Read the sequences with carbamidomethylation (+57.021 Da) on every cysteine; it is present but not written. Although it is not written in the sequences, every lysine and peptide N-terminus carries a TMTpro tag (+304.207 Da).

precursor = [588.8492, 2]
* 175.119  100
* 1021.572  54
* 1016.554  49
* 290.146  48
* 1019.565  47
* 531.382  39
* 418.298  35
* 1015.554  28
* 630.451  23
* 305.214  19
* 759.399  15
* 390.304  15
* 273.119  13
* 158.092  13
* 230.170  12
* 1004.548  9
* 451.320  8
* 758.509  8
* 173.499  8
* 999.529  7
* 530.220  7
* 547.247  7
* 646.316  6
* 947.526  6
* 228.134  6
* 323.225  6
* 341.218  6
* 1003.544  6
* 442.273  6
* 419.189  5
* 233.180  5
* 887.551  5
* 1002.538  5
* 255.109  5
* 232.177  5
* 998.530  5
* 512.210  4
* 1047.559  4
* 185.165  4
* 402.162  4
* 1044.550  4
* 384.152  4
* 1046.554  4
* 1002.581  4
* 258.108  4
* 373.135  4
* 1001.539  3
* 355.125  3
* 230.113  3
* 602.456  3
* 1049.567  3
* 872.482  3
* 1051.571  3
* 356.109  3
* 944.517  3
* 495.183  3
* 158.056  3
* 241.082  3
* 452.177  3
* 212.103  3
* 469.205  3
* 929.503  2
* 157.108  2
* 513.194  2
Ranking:
1. ILVQEDR (0.98)
Molecular formula: C45[13C]7H90N12[15N]2O16
Calculated mass: 1175.6835 Da
Share of listed intensity explained: 54%
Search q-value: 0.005
Neutral mass: 1175.684 Da
Fragment annotation: 157.108 y1-H2O, 158.092 y1-NH3, 175.119 y1, 228.134 int VQ, 230.113 int QE-CO, 258.108 int QE, 273.119 y2-NH3, 290.146 y2, 305.214 tag ion, 341.218 int LVQ, 355.125 int QED-H2O, 373.135 int QED, 390.304 a1, 402.162 y3-NH3, 418.298 b1, 419.189 y3, 530.220 y4-NH3, 531.382 b2, 547.247 y4, 602.456 a3, 630.451 b3, 646.316 y5, 758.509 b4, 759.399 y6, 887.551 b5, 1002.581 b6

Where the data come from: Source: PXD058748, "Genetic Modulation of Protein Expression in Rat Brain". Species sampled: Rattus norvegicus. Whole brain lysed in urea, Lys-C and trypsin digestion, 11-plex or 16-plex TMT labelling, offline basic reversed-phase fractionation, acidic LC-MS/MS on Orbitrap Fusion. Recorded for this sample: material: whole brain. Proteins were cut into peptides with trypsin. Fragmentation: HCD; instrument: Orbitrap Fusion.